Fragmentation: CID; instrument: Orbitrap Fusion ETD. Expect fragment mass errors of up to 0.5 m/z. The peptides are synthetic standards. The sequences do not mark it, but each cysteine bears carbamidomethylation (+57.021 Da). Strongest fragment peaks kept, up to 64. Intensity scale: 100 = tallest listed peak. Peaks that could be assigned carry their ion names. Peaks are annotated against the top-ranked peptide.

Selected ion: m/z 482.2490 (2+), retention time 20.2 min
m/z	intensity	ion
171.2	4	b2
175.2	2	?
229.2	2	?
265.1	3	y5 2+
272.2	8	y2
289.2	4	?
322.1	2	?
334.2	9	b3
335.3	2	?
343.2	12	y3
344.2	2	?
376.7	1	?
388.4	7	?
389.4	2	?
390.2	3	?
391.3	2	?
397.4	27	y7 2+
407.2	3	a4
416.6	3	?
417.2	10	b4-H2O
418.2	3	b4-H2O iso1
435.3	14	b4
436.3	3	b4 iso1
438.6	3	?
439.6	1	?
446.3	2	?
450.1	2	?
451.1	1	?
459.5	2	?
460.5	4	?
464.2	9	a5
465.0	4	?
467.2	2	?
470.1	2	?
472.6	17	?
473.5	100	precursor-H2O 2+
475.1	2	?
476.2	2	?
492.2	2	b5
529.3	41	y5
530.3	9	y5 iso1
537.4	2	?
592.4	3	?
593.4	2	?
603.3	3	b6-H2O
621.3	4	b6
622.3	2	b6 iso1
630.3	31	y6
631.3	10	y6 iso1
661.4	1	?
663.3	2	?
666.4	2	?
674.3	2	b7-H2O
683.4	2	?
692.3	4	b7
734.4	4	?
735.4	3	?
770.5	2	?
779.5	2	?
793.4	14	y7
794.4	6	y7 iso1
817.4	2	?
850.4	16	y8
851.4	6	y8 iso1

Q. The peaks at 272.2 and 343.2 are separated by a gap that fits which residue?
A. It works out to 71.0, which fits alanine (A) (residue mass 71.0).

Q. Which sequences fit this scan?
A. {"IGYTGEAPR": 0.99}

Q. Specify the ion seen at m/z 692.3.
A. mz=692.3; ion=b7; description=the first 7 residues (IGYTGEA), charge 1+

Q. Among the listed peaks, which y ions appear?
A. y2, y3, y5, y6, y7 and y8.